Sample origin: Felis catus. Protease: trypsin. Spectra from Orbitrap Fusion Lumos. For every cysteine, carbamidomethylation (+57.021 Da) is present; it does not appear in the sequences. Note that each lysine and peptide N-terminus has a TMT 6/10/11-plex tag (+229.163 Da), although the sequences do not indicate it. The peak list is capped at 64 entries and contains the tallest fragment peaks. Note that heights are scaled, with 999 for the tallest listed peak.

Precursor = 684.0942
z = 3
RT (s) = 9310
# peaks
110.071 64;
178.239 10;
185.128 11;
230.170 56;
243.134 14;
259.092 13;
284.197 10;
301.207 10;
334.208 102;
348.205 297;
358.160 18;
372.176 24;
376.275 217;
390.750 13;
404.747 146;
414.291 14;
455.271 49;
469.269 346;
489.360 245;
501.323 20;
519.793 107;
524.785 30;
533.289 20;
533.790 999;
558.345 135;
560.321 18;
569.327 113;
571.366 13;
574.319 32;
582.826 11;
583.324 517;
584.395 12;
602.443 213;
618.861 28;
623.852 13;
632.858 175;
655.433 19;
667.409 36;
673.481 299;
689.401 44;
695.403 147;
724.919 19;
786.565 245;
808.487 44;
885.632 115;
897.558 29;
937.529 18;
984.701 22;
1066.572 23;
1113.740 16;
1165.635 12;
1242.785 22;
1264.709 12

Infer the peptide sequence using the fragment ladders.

Precursor (3+) at m/z 684.0942: neutral mass 2049.261 Da.

y ions read from the C-terminal end; the starting point is water plus a proton (19.018):
y1 376.275: +357.257 = K(+229.16)
y2 489.360: +113.085 = L/I
y3 602.443: +113.083 = L/I
y4 673.481: +71.038 = A
y5 786.565: +113.084 = L/I
y6 885.632: +99.067 = V
y7 984.701: +99.069 = V
y8 1113.740: +129.039 = E
y9 1242.785: +129.045 = E
Delta (MH+ - last y): 807.48 = an unassigned stretch

b ladder as read from the N-terminus, with a proton (1.007) as the base:
b1 301.207: +300.200 = A with the terminal +229.16
b2 414.291: +113.084 = L/I
b3 501.323: +87.032 = S
b4 558.345: +57.022 = G
b5 695.403: +137.058 = H
b6 808.487: +113.084 = L/I
b7 937.529: +129.042 = E
b8 1066.572: +129.043 = E
b9 1165.635: +99.063 = V
b10 1264.709: +99.074 = V

Match: ALSGHLEEVVLALLK, calculated mass 2049.260 Da. The steps do not tell L from I, so the letters chosen there are not shown by the ladders.

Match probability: 99%
Peak assignments: 533.790 [b8 2+] | 583.324 [b9 2+] | 469.269 [b7 2+] | 673.481 [y4] | 348.205 [b5 2+] | 786.565 [y5] | 489.360 [y2] | 376.275 [y1] | 602.443 [y3] | 632.858 [b10 2+] | 695.403 [b5] | 404.747 [b6 2+] | 558.345 [b4] | 885.632 [y6] | 110.071 [imm(H)] | 230.170 [whole tag] | 808.487 [b6] | 689.401 [b11 2+] | 667.409 [a5] | 574.319 [b9-H2O 2+] | 524.785 [b8-H2O 2+] | 372.176 [internal LEE] | 1066.572 [b8] | 984.701 [y7] | 1242.785 [y9] | 501.323 [b3] | 724.919 [b12 2+] | 358.160 [internal EEV] | 937.529 [b7] | 1113.740 [y8] | 243.134 [internal LE] | 414.291 [b2] | 623.852 [b10-H2O 2+] | 259.092 [internal EE] | 1165.635 [b9] | 1264.709 [b10] | 185.128 [internal LA] | 284.197 [internal VLA] | 301.207 [b1]